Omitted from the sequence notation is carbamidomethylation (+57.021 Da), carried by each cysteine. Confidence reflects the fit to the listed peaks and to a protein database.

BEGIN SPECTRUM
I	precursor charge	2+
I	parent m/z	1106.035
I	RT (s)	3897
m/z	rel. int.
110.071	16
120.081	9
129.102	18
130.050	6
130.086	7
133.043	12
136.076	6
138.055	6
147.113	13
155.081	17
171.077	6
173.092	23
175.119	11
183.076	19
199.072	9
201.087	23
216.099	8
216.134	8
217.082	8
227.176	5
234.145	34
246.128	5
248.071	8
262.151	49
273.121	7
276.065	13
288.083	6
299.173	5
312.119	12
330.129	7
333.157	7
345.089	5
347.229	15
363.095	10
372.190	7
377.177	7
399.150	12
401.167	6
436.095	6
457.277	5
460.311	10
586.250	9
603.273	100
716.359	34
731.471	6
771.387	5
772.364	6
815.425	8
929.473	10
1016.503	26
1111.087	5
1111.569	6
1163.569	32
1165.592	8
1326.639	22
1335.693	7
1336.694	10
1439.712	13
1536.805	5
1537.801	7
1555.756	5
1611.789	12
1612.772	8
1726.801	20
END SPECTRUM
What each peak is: 120.081 (imm F), 136.076 (imm Y), 175.119 (y1+), 216.099 (int(SQ)), 262.151 (y2+), 273.121 (int(SQG)), 288.083 (int(N[+0.9840]GD)), 299.173 (int(QGL)), 372.190 (b4+), 377.177 (y3+), 401.167 (int(LN[+0.9840]GD)), 586.250 (y5-NH3+), 603.273 (y5+), 716.359 (y6+), 815.425 (y7+), 929.473 (y8+), 1016.503 (y9+), 1163.569 (y10+), 1326.639 (y11+), 1439.712 (y12+), 1611.789 (y14+), 1726.801 (y15+)
Top candidate: VSQGLN[+0.9840]GDLYFSNVLPEDSR
Certainty: 0.95
Other candidates: nothing close
Theoretical neutral mass: 2210.0491 Da
Explained intensity: 49%
Bonds covered: 14 of 19
Species: Oryctolagus cuniculus

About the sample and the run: Taxon: Oryctolagus cuniculus. The sample: material: brain-derived extracellular vesicles. Peptides were produced with trypsin as the protease. Acquired on Orbitrap Exploris 240.